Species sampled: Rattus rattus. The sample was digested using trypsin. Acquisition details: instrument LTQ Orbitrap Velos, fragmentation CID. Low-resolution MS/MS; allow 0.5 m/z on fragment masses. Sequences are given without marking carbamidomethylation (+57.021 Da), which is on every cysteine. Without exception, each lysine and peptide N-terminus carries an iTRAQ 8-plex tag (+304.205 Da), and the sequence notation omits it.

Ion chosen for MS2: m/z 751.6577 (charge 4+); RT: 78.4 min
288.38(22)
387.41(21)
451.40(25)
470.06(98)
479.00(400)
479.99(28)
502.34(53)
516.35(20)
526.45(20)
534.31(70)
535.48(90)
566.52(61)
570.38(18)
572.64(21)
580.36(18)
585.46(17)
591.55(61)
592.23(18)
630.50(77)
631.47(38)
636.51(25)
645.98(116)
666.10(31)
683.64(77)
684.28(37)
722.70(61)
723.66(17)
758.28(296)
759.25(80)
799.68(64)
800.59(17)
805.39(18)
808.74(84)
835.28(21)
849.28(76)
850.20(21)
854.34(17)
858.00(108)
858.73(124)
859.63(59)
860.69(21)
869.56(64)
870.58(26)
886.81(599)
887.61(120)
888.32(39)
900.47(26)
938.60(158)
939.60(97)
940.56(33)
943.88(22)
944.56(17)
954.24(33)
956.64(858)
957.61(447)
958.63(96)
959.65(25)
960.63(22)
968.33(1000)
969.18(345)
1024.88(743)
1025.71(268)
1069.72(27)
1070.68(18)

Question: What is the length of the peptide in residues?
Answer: 23 residues long.

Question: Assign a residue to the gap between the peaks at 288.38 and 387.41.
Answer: The gap comes to 99.03. The residue that fits is valine (V), residue mass 99.07.

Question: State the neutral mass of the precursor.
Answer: Neutral mass: 3002.602 Da; formula: (m/z − 1.00728) × 4.

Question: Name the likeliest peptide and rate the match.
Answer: YYLTDVDRIATVGYLPTQQDVLR, probability 99%

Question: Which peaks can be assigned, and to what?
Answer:
b14^2 968.33
y8 956.64
b15^2 1024.88
b13^2 886.81
y8 isotope 957.61
y8^2 479.00
b10^2 or y6 758.28
y8-H2O 938.60
b12^2 858.00
y8-H2O isotope 939.60
y9^2 535.48
b11^2 808.74
y5 630.50
y4 502.34
b8^2 666.10
y9 1069.72
y2 288.38
y3 387.41
y9 isotope 1070.68

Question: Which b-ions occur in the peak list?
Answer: b8, b11, b12, b13, b14 and b15.

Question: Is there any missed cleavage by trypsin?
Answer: 1 found, after R8.